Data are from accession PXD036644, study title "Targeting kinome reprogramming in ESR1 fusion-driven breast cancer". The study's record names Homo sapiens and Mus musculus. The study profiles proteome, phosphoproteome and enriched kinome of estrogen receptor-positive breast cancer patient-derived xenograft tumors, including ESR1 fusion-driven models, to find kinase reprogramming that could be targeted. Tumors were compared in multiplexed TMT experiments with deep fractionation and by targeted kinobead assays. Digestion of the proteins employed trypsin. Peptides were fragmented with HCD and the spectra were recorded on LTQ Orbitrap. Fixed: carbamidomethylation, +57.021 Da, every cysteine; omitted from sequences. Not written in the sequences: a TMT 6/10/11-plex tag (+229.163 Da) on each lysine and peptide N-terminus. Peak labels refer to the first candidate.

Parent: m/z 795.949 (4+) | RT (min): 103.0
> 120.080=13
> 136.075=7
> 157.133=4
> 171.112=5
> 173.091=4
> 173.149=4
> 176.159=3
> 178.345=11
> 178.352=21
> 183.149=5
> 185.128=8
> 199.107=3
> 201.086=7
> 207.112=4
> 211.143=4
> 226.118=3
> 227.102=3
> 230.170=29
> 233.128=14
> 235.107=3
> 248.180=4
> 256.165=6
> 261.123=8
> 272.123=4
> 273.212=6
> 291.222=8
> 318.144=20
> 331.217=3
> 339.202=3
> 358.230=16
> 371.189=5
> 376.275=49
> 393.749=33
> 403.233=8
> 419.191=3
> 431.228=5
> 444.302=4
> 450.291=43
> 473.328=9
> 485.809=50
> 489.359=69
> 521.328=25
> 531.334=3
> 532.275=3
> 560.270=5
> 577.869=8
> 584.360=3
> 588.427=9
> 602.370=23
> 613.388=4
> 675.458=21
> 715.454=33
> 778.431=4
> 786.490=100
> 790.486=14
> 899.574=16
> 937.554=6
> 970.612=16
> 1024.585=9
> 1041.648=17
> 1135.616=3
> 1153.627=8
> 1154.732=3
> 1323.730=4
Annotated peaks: 120.080 is imm F, 136.075 is imm Y, 157.133 is int(AL-CO), 171.112 is int(GI), 173.091 is int(AT), 185.128 is int(AL), 199.107 is int(TP), 201.086 is int(AE), 207.112 is int(SF-CO), 230.170 is intact tag, 233.128 is int(PY-CO), 235.107 is int(SF), 256.165 is int(ALA), 261.123 is int(PY), 272.123 is int(AEA), 318.144 is int(PYG), 331.217 is b1, 376.275 is y1, 419.191 is int(TPYG), 431.228 is int(PYGI), 444.302 is b2, 489.359 is y2, 531.334 is b3, 560.270 is int(PYGIE), 584.360 is b4-H2O, 588.427 is y3, 602.370 is b4, 675.458 is y4, 715.454 is b5, 786.490 is b6, 790.486 is y5, 899.574 is b7, 937.554 is y6, 970.612 is b8, 1024.585 is y7, 1041.648 is b9, 1135.616 is y8-H2O, 1153.627 is y8, 1154.732 is b10, 1323.730 is y10
Peptide: TISALAIAALAEAATPYGIESFDSVLK
Match confidence: confident
Other contenders: none found
Mods: only the fixed ones
Chemical formula: C140[13C]8H240N30[15N]2O44
Share of listed intensity explained: 67%